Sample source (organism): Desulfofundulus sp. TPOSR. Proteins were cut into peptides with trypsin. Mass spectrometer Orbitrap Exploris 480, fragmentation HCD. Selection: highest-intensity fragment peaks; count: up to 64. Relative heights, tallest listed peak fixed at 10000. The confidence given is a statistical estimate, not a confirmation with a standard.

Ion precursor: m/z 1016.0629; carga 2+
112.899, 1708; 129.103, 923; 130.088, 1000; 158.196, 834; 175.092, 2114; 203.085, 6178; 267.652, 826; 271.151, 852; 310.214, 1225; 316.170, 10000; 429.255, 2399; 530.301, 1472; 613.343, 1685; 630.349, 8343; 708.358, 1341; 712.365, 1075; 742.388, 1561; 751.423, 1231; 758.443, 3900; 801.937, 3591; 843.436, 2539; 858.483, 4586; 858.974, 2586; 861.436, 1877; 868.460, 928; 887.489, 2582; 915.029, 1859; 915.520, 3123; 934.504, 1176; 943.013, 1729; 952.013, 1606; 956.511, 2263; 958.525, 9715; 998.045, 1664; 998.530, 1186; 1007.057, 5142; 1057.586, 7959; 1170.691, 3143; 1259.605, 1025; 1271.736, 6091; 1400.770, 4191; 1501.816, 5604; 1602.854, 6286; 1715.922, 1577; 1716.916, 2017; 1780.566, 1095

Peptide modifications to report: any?
No, none to report.

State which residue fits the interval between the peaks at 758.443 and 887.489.
Measured gap 129.046 versus residue mass 129.043: a match to glutamate (E).

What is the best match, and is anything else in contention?
AMILTTETLVAEKPEKEK
Assignment confidence: almost certain, 99%

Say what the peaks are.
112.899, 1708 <unknown>; 129.103, 923 <y1-H2O>; 130.088, 1000 <y1-NH3>; 158.196, 834 <unknown>; 175.092, 2114 <a2>; 203.085, 6178 <b2>; 267.652, 826 <unknown>; 271.151, 852 <unknown>; 310.214, 1225 <unknown>; 316.170, 10000 <b3>; 429.255, 2399 <b4>; 530.301, 1472 <b5>; 613.343, 1685 <b6-H2O>; 630.349, 8343 <y5>; 708.358, 1341 <unknown>; 712.365, 1075 <unknown>; 742.388, 1561 <b7-H2O>; 751.423, 1231 <y13^2>; 758.443, 3900 <y6>; 801.937, 3591 <y14^2>; 843.436, 2539 <b8-H2O>; 858.483, 4586 <y15^2>; 858.974, 2586 <unknown>; 861.436, 1877 <b8>; 868.460, 928 <unknown>; 887.489, 2582 <y7>; 915.029, 1859 <y16^2>; 915.520, 3123 <unknown>; 934.504, 1176 <b17-NH3^2>; 943.013, 1729 <b17^2>; 952.013, 1606 <unknown>; 956.511, 2263 <b9-H2O>; 958.525, 9715 <y8>; 998.045, 1664 <unknown>; 998.530, 1186 <unknown>; 1007.057, 5142 <parent-H2O^2>; 1057.586, 7959 <y9>; 1170.691, 3143 <y10>; 1259.605, 1025 <unknown>; 1271.736, 6091 <y11>; 1400.770, 4191 <y12>; 1501.816, 5604 <y13>; 1602.854, 6286 <y14>; 1715.922, 1577 <y15>; 1716.916, 2017 <y15+i>; 1780.566, 1095 <unknown>

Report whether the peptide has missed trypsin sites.
Cleavage did not occur after K16; the total is 1.

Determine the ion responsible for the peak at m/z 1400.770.
For m/z 1400.770, the assignment is y12: the last 12 residues (ETLVAEKPEKEK), charge 1+.